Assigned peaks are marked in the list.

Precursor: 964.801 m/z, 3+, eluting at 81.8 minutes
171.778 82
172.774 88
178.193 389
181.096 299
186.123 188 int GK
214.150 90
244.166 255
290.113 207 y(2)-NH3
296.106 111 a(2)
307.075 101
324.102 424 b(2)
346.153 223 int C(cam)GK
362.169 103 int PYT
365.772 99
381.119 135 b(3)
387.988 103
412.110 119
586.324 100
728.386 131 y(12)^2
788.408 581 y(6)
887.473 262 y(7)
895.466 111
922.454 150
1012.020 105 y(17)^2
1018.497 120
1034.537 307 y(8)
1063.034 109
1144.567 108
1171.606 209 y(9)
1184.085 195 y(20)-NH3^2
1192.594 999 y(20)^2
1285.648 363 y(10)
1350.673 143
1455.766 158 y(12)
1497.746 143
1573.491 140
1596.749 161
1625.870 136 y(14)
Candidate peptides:
1. YC(cam)GKPYTYAYGLGLNHFVPDRLC(cam)K (90%)
Formula: C133H194N34O35S2; Monoisotopic mass: 2891.3887 Da; Matched intensity: 62%; Cleavages seen: 11 of 23; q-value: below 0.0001; Source protein: Retinoid isomerohydrolase (RPE65, Q16518); Residues: 426-449; Taxon: Homo sapiens; Neutral mass: 2891.381 Da; Order taken from the database: Y1-C2, P5-T7, Y8-Y10, G11-L12, G13-L14, P19-K24

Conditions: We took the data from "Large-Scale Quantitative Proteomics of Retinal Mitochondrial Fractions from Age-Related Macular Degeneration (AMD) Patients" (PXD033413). Organism(s): Homo sapiens. Conditions of this sample: material: retinal pigment epithelium, organelle-enriched fraction; clinical group: early AMD (Minnesota Grading System stage 2). Protease for the digest: trypsin. For these measurements the instrument was Orbitrap Fusion Lumos.